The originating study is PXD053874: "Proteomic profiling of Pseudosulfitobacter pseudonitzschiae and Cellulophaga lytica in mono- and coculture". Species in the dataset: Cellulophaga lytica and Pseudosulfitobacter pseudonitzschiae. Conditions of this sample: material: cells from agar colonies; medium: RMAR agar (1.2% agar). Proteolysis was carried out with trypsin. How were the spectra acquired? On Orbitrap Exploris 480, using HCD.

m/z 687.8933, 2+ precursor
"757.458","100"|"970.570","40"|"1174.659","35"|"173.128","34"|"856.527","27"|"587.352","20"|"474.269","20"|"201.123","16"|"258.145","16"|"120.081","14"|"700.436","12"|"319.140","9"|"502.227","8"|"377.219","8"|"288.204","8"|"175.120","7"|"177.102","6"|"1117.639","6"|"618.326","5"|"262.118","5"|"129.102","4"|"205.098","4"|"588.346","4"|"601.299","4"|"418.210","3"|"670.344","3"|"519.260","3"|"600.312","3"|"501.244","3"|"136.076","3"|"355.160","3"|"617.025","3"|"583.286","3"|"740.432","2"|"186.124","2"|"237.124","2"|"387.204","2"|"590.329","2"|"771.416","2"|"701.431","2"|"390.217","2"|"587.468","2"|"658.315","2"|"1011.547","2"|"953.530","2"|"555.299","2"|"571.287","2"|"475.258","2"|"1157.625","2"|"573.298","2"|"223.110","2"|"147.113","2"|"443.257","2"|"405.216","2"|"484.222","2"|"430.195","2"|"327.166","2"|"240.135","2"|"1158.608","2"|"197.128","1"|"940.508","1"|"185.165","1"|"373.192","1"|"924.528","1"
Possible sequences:
1) SLGFNVGLIGELR (near certain, 99%)
PTMs: none
Calculated mass: 1373.7667 Da
Explained intensity: 87%
Backbone bonds with an ion: 10 of 12
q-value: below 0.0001
Measured neutral mass: 1373.772 Da
Fragment annotation: 120.081 [imm. F], 173.128 [a2+], 175.120 [y1+], 177.102 [internal GF-CO], 201.123 [b2+], 205.098 [internal GF], 240.135 [b3-H2O+], 258.145 [b3+], 262.118 [internal FN], 288.204 [y2+], 319.140 [internal GFN], 377.219 [a4+], 387.204 [b4-H2O+], 405.216 [b4+], 418.210 [internal GFNV], 474.269 [y4+], 501.244 [b5-H2O+], 502.227 [b5-NH3+], 519.260 [b5+], 587.352 [y5+], 590.329 [a6+], 600.312 [b6-H2O+], 601.299 [b6-NH3+], 618.326 [b6+], 658.315 [b7-NH3+], 700.436 [y6+], 740.432 [y7-NH3+], 757.458 [y7+], 856.527 [y8+], 970.570 [y9+], 1117.639 [y10+], 1157.625 [y11-NH3+], 1174.659 [y11+]